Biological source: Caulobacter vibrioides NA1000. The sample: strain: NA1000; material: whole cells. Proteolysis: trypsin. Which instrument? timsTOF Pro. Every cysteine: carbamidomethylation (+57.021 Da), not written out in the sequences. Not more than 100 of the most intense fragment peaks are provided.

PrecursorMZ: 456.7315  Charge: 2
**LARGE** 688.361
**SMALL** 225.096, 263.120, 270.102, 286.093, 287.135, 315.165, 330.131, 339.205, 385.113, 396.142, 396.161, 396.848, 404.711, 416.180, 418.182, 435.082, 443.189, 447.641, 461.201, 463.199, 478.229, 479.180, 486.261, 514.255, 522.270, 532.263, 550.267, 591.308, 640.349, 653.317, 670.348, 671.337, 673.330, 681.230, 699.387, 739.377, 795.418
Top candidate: SHPLSSER, confident, 99%
Molecular formula: C37H61N13O14
Calculated mass: 911.4461 Da
Precursor error: +2.6 ppm
Intensity explained: 71%
Cleavages seen: 4 of 7
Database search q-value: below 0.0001
Organism: Caulobacter vibrioides
Observed mass: 911.448 Da
Order taken from the database: S1-H2, S6-R8
Fragment assignments:
478.229 → y4
591.308 → y5
688.361 → y6
225.096 → b2
522.270 → b5
287.135 → y2-NH3
461.201 → y4-NH3
670.348 → y6-H2O
671.337 → y6-NH3